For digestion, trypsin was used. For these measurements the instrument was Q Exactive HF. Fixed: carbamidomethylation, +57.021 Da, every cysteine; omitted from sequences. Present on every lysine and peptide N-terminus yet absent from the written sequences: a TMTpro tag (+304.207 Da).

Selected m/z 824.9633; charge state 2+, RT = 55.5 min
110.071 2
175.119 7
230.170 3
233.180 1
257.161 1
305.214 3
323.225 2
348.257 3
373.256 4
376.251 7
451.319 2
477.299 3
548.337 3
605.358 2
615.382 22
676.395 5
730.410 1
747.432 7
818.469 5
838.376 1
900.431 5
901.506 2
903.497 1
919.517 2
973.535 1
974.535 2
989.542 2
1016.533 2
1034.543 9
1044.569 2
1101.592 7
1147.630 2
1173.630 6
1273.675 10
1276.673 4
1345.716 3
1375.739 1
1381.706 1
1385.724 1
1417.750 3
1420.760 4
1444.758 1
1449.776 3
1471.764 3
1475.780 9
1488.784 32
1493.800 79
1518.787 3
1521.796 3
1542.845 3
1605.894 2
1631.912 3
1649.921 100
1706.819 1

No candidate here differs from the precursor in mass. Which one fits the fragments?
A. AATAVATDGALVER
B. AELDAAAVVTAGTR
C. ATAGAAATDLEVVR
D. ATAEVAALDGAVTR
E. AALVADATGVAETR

C, sequence ATAGAAATDLEVVR. Matched b and y ion counts: 5 for A, 3 for B, 20 for C, 6 for D and 3 for E.

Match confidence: 0.99
Peak assignments: 175.12 y_1, 373.26 y_3, 615.38 y_5, 730.41 y_6, 973.54 y_9, 1044.57 y_10, 1101.59 y_11, 1273.68 y_13, 376.25 b_1, 477.30 b_2, 548.34 b_3, 605.36 b_4, 676.40 b_5, 747.43 b_6, 818.47 b_7, 919.52 b_8, 1034.54 b_9, 1147.63 b_10, 1276.67 b_11, 1375.74 b_12, 257.16 y_2-17, 901.51 b_8-18, 1016.53 b_9-18, 348.26 a_1, 305.21 tag ion